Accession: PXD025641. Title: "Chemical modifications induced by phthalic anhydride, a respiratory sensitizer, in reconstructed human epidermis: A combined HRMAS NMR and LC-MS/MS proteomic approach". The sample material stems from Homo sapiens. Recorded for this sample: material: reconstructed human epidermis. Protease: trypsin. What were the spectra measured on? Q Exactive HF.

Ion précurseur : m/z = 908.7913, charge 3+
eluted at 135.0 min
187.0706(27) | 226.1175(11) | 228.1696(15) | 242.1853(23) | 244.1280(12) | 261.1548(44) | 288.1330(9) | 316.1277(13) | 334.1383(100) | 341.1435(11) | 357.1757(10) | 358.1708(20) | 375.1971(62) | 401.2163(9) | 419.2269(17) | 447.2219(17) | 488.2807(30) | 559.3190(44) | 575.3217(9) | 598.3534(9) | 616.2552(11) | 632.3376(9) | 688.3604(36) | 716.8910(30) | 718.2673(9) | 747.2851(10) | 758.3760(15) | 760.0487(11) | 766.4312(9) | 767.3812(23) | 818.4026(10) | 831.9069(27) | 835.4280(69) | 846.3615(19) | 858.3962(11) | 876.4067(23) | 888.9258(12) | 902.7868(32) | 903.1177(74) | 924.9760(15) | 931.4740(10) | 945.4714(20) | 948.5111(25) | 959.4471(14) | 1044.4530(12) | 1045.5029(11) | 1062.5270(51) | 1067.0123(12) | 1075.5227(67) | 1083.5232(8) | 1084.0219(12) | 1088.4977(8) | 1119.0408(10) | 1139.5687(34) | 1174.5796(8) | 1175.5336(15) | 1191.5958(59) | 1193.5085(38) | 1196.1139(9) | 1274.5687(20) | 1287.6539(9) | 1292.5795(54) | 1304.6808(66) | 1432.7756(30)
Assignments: 261.1548 (y2+ +NK) | 375.1971 (y3+ +N) | 488.2807 (y4+ +L) | 559.3190 (y5+ +A) | 688.3604 (y6+ +E) | 835.4280 (y7+ +F) | 948.5111 (y8+ +L) | 1191.5958 (y10+ +EN) | 1304.6808 (y11+ +L) | 1432.7756 (y12+ +K) | 716.8910 (y12++) | 766.4312 (y13++ +V) | 924.9760 (y16++ +GEM) | 1075.5227 (y19++ +GED) | 1139.5687 (y20++ +K) | 1196.1139 (y21++ +L) | 187.0706 (b2+ +EG) | 334.1383 (b3+ +F) | 447.2219 (b4+ +L) | 575.3217 (b5+ +K) | 632.3376 (b6+ +G) | 876.4067 (b8+ +ED) | 1193.5085 (b11+ +GEM) | 1292.5795 (b12+ +V) | 767.3812 (b14++ +KL) | 831.9069 (b15++ +E) | 888.9258 (b16++ +N) | 945.4714 (b17++ +L) | 1083.5232 (b19++ +FE) | 1119.0408 (b20++ +A) | 244.1280 (y2-NH3+) | 358.1708 (y3-NH3+) | 818.4026 (y7-NH3+) | 1174.5796 (y10-NH3+) | 1287.6539 (y11-NH3+) | 1067.0123 (y19-NH3++) | 316.1277 (b3-H2O+) | 858.3962 (b8-H2O+) | 1044.4530 (b10-H2O+) | 1274.5687 (b12-H2O+) | 758.3760 (b14-H2O++) | 419.2269 (a4+) | 902.7868 (precursor-H2O+++) | 903.1177 (precursor-NH3+++) | 228.1696 (int(VK)) | 242.1853 (int(LK)) | 357.1757 (int(LEN)) | 1084.0219 (b19++ isotope)
Top hit: EGFLKGEDGEMVKLENLFEALNNK (99%)
Mods: none
Calculated mass: 2723.3476 Da
Intensity explained: 86%
Cleavages seen: 18 of 23
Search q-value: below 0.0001
Organism: Homo sapiens
Precursor neutral mass: 2723.352 Da
Order not shown by the fragments: E1-G2, E7-D8, G9-M11, N23-K24